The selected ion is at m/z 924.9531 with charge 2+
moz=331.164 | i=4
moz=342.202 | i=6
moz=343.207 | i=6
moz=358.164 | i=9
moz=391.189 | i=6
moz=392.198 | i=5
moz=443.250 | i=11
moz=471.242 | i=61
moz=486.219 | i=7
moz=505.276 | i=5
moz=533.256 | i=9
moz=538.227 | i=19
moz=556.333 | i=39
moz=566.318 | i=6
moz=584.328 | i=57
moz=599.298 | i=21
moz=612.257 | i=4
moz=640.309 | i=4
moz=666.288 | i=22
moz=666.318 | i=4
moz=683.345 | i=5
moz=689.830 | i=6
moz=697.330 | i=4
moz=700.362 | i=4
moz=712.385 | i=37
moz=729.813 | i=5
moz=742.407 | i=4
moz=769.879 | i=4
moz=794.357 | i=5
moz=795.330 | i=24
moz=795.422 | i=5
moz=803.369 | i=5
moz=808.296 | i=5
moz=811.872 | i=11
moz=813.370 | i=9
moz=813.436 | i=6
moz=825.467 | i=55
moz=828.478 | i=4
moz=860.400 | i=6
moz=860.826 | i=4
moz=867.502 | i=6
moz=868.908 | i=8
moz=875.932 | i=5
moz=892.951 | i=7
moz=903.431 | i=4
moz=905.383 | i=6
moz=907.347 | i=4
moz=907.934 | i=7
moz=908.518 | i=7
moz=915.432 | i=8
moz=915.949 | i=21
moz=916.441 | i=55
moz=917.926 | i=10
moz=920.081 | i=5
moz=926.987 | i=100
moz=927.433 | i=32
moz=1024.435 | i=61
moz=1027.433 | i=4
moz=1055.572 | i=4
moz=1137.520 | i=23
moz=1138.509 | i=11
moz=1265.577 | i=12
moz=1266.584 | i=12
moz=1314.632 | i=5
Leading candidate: LIDEIQLTQEQM(ox)SER
Probability: 99%
Runners-up: none
Calculated monoisotopic mass: 1847.8935 Da; Cleavages seen: 10 of 14; Measured neutral mass: 1847.892 Da
Peak labels: 471.24 b4, 1024.44 y8, 584.33 b5, 825.47 b7, 916.44 p-NH3 2+, 556.33 a5, 712.39 b6, 795.33 y6, 1137.52 y9, 666.29 y5, 915.95 p-H2O 2+, 538.23 y4, 1265.58 y10, 1266.58 y10 isotope, 811.87 y13 2+, 443.25 a4, 908.52 b8-H2O, 486.22 internal-DEIQ, 892.95 p-CH4SO 2+, 566.32 b5-H2O, 689.83 y11 2+, 905.38 y7-H2O, 342.20 b3, 391.19 y3

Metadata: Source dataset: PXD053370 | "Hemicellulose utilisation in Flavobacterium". Taxon: Flavobacterium sp. F52. Sample conditions: material: whole cells; medium: minimal A medium with glucose. Enzyme: trypsin. The instrument was Orbitrap Fusion.